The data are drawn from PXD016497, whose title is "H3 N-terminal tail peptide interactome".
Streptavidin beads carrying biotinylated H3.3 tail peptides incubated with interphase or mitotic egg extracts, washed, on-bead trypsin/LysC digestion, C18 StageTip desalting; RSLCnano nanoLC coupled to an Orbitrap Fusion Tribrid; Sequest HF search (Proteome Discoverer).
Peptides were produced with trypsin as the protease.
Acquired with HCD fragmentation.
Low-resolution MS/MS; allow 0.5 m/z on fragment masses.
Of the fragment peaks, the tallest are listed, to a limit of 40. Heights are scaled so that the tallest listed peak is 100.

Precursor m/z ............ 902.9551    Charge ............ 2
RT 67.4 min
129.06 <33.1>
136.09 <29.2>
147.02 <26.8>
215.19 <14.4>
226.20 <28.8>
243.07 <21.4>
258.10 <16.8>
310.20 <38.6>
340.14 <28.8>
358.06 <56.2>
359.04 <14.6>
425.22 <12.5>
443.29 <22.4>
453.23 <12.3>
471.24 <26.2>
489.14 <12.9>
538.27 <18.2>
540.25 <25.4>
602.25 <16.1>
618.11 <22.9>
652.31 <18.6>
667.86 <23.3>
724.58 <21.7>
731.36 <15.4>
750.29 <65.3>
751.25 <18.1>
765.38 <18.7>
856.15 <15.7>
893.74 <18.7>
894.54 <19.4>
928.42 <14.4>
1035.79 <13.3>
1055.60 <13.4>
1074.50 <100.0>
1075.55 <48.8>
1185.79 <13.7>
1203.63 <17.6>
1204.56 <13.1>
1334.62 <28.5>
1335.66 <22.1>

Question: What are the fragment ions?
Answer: 129.06 y1-H2O, 136.09 Imm-Y, 147.02 y1, 215.19 a2, 243.07 b2, 310.20 y2, 340.14 b3-H2O, 358.06 b3, 359.04 b3 M+1, 425.22 y7(2+), 443.29 a4, 453.23 b4-H2O, 471.24 b4, 489.14 y8(2+), 538.27 y4, 602.25 b5, 667.86 y11(2+), 724.58 y12(2+), 731.36 b6, 750.29 y6, 751.25 y6 M+1, 893.74 p-H2O(2+), 928.42 a8, 1055.60 b9, 1074.50 y9, 1075.55 y9 M+1, 1203.63 y10, 1204.56 y10 M+1, 1334.62 y11, 1335.66 y11 M+1

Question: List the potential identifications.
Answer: ELDIMEPKVPDDIYK
Reliability: 0.99

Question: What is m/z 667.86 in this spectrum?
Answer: The ion at m/z 667.86 is y11(2+), corresponding to the last 11 residues (MEPKVPDDIYK), charge 2+.

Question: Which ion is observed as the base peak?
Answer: m/z 1074.50 is y9: the last 9 residues (PKVPDDIYK), charge 1+.